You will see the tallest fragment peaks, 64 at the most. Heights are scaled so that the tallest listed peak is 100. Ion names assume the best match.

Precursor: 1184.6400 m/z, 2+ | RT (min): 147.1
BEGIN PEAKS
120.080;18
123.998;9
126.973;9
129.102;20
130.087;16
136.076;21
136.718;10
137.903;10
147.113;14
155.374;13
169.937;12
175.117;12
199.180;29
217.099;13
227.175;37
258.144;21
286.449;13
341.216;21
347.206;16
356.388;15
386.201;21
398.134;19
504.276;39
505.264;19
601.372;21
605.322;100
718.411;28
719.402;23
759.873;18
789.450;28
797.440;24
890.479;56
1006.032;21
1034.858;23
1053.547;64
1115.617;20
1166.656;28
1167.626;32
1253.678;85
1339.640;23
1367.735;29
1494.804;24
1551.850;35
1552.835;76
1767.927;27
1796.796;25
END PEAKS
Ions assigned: 147.113: y1+ +K, 504.276: y4+ +TQQ, 605.322: y5+ +T, 718.411: y6+ +L, 789.450: y7+ +A, 890.479: y8+ +T, 1053.547: y9+ +Y, 1166.656: y10+ +L, 1253.678: y11+ +S, 719.402: y13++ +AL, 1494.804: y14+ +G, 1551.850: y15+ +G, 1767.927: y17+ +SQ[Deamidated], 227.175: b2+ +II, 601.372: b6+, 1115.617: b12+, 129.102: y1-H2O+, 130.087: y1-NH3+, 258.144: y2-NH3+, 386.201: y3-NH3+, 199.180: a2+, 120.080: Imm-F, 136.076: Imm-Y
Candidates, best first:
1. IILGGFSQ[Deamidated]GGALSLYTALTTQQK (confidence 0.98)
PTMs: deamidation on Q8
Mass error: -1.3 ppm
Share of listed intensity explained: 63%
Backbone bonds with an ion: 14 of 22
Protein's organism: Homo sapiens
Precursor neutral mass: 2367.265 Da
Order taken from the database: L3-F6, S7-Q8, A11-L12, T20-Q22

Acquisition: Organism: Homo sapiens. Sample details: run type: fraction series; strain: HEK293; material: cells; dose: 1 mg peptide; fraction: 06. Enzyme: trypsin. The peptide ions were fragmented by HCD.